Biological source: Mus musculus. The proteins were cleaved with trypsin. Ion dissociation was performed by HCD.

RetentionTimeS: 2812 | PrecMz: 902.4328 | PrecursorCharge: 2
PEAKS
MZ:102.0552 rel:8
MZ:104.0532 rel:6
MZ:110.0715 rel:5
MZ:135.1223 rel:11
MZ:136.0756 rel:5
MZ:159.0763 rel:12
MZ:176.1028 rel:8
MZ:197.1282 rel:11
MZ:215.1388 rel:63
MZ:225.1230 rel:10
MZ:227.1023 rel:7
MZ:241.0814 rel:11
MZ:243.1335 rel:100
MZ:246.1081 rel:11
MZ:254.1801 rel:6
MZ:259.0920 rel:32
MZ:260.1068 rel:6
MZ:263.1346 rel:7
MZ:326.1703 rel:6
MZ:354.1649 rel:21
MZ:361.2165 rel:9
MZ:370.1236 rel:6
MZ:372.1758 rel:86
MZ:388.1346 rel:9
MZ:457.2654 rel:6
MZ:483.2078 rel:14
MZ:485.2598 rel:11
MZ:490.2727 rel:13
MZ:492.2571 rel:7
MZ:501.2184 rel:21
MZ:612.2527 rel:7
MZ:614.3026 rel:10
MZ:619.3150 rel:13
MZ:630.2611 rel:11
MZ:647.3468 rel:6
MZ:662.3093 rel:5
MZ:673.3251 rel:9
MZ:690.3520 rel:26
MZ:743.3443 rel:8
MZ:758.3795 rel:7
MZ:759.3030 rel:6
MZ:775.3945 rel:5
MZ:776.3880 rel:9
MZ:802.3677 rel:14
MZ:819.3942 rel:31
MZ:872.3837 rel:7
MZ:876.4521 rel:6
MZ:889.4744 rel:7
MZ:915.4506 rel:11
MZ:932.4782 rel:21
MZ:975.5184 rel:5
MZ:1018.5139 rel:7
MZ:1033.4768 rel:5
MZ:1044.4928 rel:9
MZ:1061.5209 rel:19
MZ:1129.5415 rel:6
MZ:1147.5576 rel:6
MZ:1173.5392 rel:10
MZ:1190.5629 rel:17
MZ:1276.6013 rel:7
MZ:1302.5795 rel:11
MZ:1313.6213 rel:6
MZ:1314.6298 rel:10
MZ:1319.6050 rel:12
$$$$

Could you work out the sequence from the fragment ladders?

Charge 2+ and m/z 902.4328 put the neutral mass of the precursor at 1802.851 Da.

y ladder as read from the C-terminus, with water plus a proton (19.018) as the base:
y1 176.1028: +157.0850 = R(+0.98)
y2 263.1346: +87.0318 = S
y4 490.2727: +227.1381 = a gap that fits A + R, or L/I + N, or Q + V (order open)
y5 619.3150: +129.0423 = E
y6 690.3520: +71.0370 = A
y7 819.3942: +129.0422 = E
y8 932.4782: +113.0840 = L/I
y9 1061.5209: +129.0427 = E
y10 1190.5629: +129.0420 = E
y11 1319.6050: +129.0421 = E
Gap from the last y ion to MH+: 484.25 = an unread stretch

With a proton (1.007) as the starting point, the b ladder from the N-terminus reads:
b2 243.1335: +242.1262 = a gap that fits E + L/I, or K + N (order open)
b3 372.1758: +129.0423 = E
b4 485.2598: +113.0840 = L/I
b5 614.3026: +129.0428 = E
b6 743.3443: +129.0417 = E
b7 872.3837: +129.0394 = E

So far the sequence reads (242.1262 Da)ELEEELEAE(227.1381 Da)SR[Deamidated], with masses in place of the unread parts. Read L as L or I.

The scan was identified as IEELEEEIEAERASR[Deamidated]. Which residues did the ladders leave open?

242.1262 Da is IE, whose residues add up to 242.127.
227.1381 Da is RA, whose residues add up to 227.138.
Total: 1802.853 Da calculated, 1802.851 Da from the precursor.

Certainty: 90%
Marked peaks:
176.1028  y1+ +R[Deamidated]
263.1346  y2+ +S
490.2727  y4+ +RA
619.3150  y5+ +E
690.3520  y6+ +A
819.3942  y7+ +E
932.4782  y8+ +I
1061.5209  y9+ +E
1190.5629  y10+ +E
1319.6050  y11+ +E
243.1335  b2+ +IE
372.1758  b3+ +E
485.2598  b4+ +L
614.3026  b5+ +E
743.3443  b6+ +E
872.3837  b7+ +E
159.0763  y1-NH3+
246.1081  y2-NH3+
673.3251  y6-NH3+
802.3677  y7-NH3+
915.4506  y8-NH3+
1044.4928  y9-NH3+
1173.5392  y10-NH3+
1302.5795  y11-NH3+
225.1230  b2-H2O+
354.1649  b3-H2O+
215.1388  a2+
457.2654  a4+
241.0814  EE-H2O internal
259.0920  EE internal
370.1236  EEE-H2O internal
388.1346  EEE internal
501.2184  EELE internal
102.0552  immonium E